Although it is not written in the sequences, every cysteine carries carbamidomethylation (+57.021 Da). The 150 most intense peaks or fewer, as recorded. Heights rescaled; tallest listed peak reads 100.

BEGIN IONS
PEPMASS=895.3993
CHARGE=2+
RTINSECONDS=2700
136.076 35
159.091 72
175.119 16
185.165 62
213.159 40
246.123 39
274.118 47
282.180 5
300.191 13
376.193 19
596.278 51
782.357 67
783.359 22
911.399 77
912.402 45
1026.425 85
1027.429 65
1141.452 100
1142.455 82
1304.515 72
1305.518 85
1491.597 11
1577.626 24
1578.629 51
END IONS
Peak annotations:
- 1141.452: y9
- 1305.518: y10 iso1
- 1026.425: y8
- 1142.455: y9 iso1
- 911.399: y7
- 159.091: imm W
- 1304.515: y10
- 782.357: y6
- 1027.429: y8 iso1
- 185.165: a2
- 596.278: y5
- 274.118: internal SW
- 912.402: y7 iso1
- 213.159: b2
- 246.123: internal SW-CO
- 136.076: imm Y
- 1577.626: y12
- 783.359: y6 iso1
- 376.193: y3
- 175.119: y1
- 300.191: b3
- 282.180: b3-H2O
Top hit: VLSWYDN(deam)EWGYSNR - almost certain, 99%
Modified residues: deamidation on N7
Theoretical neutral mass: 1788.7744 Da
Error: +5.4 ppm
Cleavages seen: 10 of 13
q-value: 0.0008
Order not fixed by the main ion series: V1-L2, G10-Y11, S12-N13

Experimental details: Enzyme: trypsin. Analysis was carried out on Q Exactive HF.